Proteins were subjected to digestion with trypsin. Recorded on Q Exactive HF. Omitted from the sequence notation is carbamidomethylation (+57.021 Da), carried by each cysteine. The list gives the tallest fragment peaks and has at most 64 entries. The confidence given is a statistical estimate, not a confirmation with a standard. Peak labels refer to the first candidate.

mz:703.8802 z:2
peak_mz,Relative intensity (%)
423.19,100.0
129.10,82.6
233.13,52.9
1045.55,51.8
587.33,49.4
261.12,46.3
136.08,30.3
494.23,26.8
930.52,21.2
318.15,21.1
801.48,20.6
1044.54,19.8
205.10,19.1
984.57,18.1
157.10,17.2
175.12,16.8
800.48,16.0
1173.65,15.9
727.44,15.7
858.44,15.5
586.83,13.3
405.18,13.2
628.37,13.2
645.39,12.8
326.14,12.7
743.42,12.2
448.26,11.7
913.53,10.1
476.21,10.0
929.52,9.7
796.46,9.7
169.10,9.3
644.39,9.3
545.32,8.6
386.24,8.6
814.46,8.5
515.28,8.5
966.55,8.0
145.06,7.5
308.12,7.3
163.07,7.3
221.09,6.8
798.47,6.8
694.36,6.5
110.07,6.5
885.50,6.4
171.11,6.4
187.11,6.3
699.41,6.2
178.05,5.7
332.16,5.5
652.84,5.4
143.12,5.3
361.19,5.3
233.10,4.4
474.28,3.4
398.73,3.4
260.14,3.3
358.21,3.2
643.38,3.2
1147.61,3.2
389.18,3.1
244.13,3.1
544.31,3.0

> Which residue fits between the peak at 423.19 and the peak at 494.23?
The spacing comes out at 71.04. That corresponds to alanine (A), residue mass 71.04.

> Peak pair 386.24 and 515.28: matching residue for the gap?
Difference 129.04, in line with glutamate (E) (residue mass 129.04).

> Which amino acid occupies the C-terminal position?
Serine (S)

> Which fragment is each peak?
163.07 (y2); 326.14 (y3); 423.19 (y4); 494.23 (y5); 386.24 (b4); 515.28 (b5); 628.37 (b6); 727.44 (b7); 814.46 (b8); 913.53 (b9); 984.57 (b10); 145.06 (y2-H2O); 308.12 (y3-H2O); 405.18 (y4-H2O); 476.21 (y5-H2O); 796.46 (b8-H2O); 398.73 (b8-H2O++); 448.26 (b9-H2O++); 966.55 (b10-H2O); 318.15 (int(PYG)); 332.16 (int(APY)); 389.18 (int(APYG)); 136.08 (imm(Y))

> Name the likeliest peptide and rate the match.
SAKVEIVSVAPYGS
Posterior probability: 99%

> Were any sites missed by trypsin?
1, after K3.